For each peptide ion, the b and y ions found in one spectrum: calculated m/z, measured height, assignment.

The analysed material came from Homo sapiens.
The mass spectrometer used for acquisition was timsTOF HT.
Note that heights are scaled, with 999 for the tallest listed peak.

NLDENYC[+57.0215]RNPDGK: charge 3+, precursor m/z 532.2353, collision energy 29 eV
319.161	403	y(3)
343.161	470	b(3)
423.698	579	y(7)++
505.230	680	y(8)++
562.251	512	y(9)++
626.772	604	y(10)++
684.286	999	y(11)++
686.358	260	y(6)
846.389	369	y(7)

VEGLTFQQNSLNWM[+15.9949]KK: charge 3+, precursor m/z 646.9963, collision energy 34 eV
286.140	260	b(3)
422.243	554	y(3)
500.271	311	b(5)
518.766	554	y(8)++
582.795	588	y(9)++
608.323	646	y(4)
646.824	655	y(10)++
647.340	680	b(6)
722.365	361	y(5)
770.882	999	y(12)++
775.398	311	b(7)
835.449	487	y(6)
920.457	546	y(15)++
922.482	294	y(7)
1036.524	630	y(8)
1164.583	638	y(9)
1292.642	260	y(10)

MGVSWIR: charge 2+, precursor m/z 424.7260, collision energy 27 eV
375.170	267	b(4)
474.282	183	y(3)
561.314	816	y(4)
660.383	477	y(5)
717.404	999	y(6)

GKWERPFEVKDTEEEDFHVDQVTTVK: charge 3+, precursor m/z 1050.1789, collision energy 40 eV
246.181	466	y(2)
448.277	999	y(4)
513.783	999	y(9)++
547.345	413	y(5)
587.317	533	y(10)++
629.341	661	b(10)++
644.830	330	y(11)++
657.347	879	b(5)
675.404	293	y(6)
686.854	263	b(11)++
709.352	210	y(12)++
773.873	406	y(13)++
790.430	421	y(7)
801.899	421	b(13)++
866.420	376	b(14)++
888.918	458	y(15)++
889.499	218	y(8)
946.431	473	y(16)++
988.455	563	b(16)++
1010.479	579	y(17)++
1026.558	263	y(9)
1030.510	210	b(8)
1060.013	541	y(18)++
1061.990	736	b(17)++
1129.579	233	b(9)
1130.519	503	b(18)++
1173.626	255	y(10)
1180.053	586	b(19)++
1237.567	488	b(20)++
1301.596	300	b(21)++
1351.130	188	b(22)++
1372.701	248	b(11)

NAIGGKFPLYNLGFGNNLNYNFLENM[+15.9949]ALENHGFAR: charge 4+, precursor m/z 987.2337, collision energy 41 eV
299.171	609	b(3)
356.193	519	b(4)
393.219	999	b(8)++
541.309	579	b(6)
588.314	709	b(11)++
644.856	829	b(12)++
688.378	370	b(7)
759.362	799	y(13)++
832.896	579	y(14)++
1061.578	350	b(10)
1161.547	649	y(10)
1227.566	649	y(21)++
1301.101	669	y(22)++
1329.611	450	y(23)++

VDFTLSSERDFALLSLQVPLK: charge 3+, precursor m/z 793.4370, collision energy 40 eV
215.103	211	b(2)
357.250	228	y(3)
362.171	303	b(3)
392.750	481	y(7)++
449.292	452	y(8)++
456.318	365	y(4)
463.219	299	b(4)
541.353	216	y(10)++
575.772	257	b(10)++
576.303	153	b(5)
584.377	448	y(5)
649.307	435	b(11)++
663.335	162	b(6)
684.825	526	b(12)++
697.461	510	y(6)
741.367	286	b(13)++
750.367	187	b(7)
750.451	120	y(13)++
784.493	999	y(7)
814.972	535	y(14)++
841.425	178	b(15)++
858.488	294	y(15)++
879.409	207	b(8)
897.577	460	y(8)
902.004	713	y(16)++
958.546	597	y(17)++
961.997	373	b(17)++
1009.070	912	y(18)++
1010.661	278	y(9)
1011.531	249	b(18)++
1081.698	207	y(10)
1082.604	423	y(19)++
1140.118	328	y(20)++
1150.537	182	b(10)
1297.606	124	b(11)
1368.643	162	b(12)
1594.811	170	b(14)

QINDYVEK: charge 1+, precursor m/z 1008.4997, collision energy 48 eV
276.155	999	y(2)
356.193	539	b(3)
375.224	568	y(3)
471.220	637	b(4)
538.287	519	y(4)
634.283	891	b(5)
653.314	529	y(5)
733.352	460	b(6)
767.357	372	y(6)

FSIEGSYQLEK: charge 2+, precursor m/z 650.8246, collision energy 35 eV
276.155	504	y(2)
389.239	202	y(3)
477.234	210	b(4)
517.298	495	y(4)
680.361	329	y(5)
767.393	136	y(6)
824.415	999	y(7)
912.410	210	b(8)
953.457	500	y(8)
1066.542	521	y(9)
1153.573	263	y(10)

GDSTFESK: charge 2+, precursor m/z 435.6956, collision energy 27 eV
234.145	435	y(2)
260.088	176	b(3)
363.187	180	y(3)
510.256	999	y(4)
611.304	726	y(5)
698.336	865	y(6)
724.278	162	b(7)

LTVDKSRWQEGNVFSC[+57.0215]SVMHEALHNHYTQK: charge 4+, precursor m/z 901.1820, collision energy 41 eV
429.234	419	b(4)
539.282	666	y(4)
556.286	476	y(9)++
707.857	999	b(12)++
757.392	438	b(13)++
847.907	961	y(14)++
927.443	457	y(7)
971.438	352	y(16)++
1044.973	552	y(17)++
1180.039	304	y(20)++
1338.139	323	b(23)++

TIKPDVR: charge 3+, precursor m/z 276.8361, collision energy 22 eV
215.139	206	b(2)
243.637	289	y(4)++
274.187	999	y(2)
389.214	320	y(3)
440.287	187	b(4)
486.267	682	y(4)
614.362	133	y(5)

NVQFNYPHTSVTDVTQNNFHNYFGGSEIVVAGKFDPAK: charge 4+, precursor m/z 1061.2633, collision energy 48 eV
214.119	129	b(2)
218.150	162	y(2)
315.203	999	y(3)
342.177	291	b(3)
417.229	186	y(8)++
430.230	177	y(4)
466.764	189	y(9)++
489.246	186	b(4)
516.298	186	y(10)++
572.840	270	y(11)++
577.298	117	y(5)
603.289	132	b(5)
637.361	126	y(12)++
644.309	180	b(11)++
705.393	129	y(6)
752.347	138	b(13)++
762.414	477	y(7)
766.352	135	b(6)
833.452	429	y(8)
852.405	222	b(15)++
863.405	186	b(7)
892.965	168	y(17)++
932.520	450	y(9)
949.986	180	y(18)++
1000.464	132	b(8)
1018.515	231	y(19)++
1031.588	225	y(10)
1101.511	72	b(9)
1144.672	105	y(11)
1149.071	147	y(21)++
1172.541	156	b(20)++
1206.093	183	y(22)++
1229.562	87	b(21)++
1270.122	312	y(23)++
1287.612	114	b(11)
1311.094	201	b(22)++
1320.646	144	y(24)++
1360.747	138	y(13)
1384.628	234	b(23)++
1413.139	105	b(24)++
1427.693	156	y(26)++
1441.650	138	b(25)++
1571.267	96	y(29)++
1655.763	141	b(29)++

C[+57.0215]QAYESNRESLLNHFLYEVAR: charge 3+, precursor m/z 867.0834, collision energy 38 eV
345.224	920	y(3)
360.134	539	b(3)
474.267	370	y(4)
517.775	786	y(8)++
613.249	864	b(10)++
637.330	999	y(5)
669.791	965	b(11)++
726.333	629	b(12)++
731.396	674	y(12)++
750.414	404	y(6)
783.354	685	b(13)++
897.483	909	y(7)
925.418	965	b(15)++
981.960	730	b(16)++
1034.542	707	y(8)
1039.027	471	y(17)++
1120.558	314	y(18)++
1156.077	438	y(19)++
1261.669	449	y(10)